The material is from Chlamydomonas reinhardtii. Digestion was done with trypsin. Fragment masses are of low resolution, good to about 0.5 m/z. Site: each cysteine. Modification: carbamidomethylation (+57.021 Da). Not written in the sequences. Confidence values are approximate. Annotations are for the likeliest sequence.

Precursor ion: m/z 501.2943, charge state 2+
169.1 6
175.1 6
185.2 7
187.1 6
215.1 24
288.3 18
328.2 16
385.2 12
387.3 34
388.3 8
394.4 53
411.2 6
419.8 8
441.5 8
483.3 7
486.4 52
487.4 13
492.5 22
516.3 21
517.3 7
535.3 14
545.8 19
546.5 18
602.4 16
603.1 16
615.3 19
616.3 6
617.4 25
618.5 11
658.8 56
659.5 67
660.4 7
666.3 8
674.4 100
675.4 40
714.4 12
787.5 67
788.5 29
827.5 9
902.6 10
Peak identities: 175.1 (y1); 288.3 (y2); 387.3 (y3); 486.4 (y4); 617.4 (y5); 674.4 (y6); 787.5 (y7); 394.4 (y7^2+); 902.6 (y8); 215.1 (b2); 328.2 (b3); 385.2 (b4); 516.3 (b5); 615.3 (b6); 714.4 (b7); 827.5 (b8); 187.1 (a2); 492.5 (parent-18^2+); 388.3 (y3 M+1); 487.4 (y4 M+1); 517.3 (b5 M+1); 616.3 (b6 M+1); 618.5 (y5 M+1); 675.4 (y6 M+1); 788.5 (y7 M+1)
Possible sequences:
* VDIGMVVIR	secure, 99%
PTMs: none | Formula: C44H80N12O12S | Calculated mass: 1000.5739 Da | Share of listed intensity explained: 70% | Protein's organism: Chlamydomonas reinhardtii | Measured neutral mass: 1000.574 Da | Residues the ladder does not order: none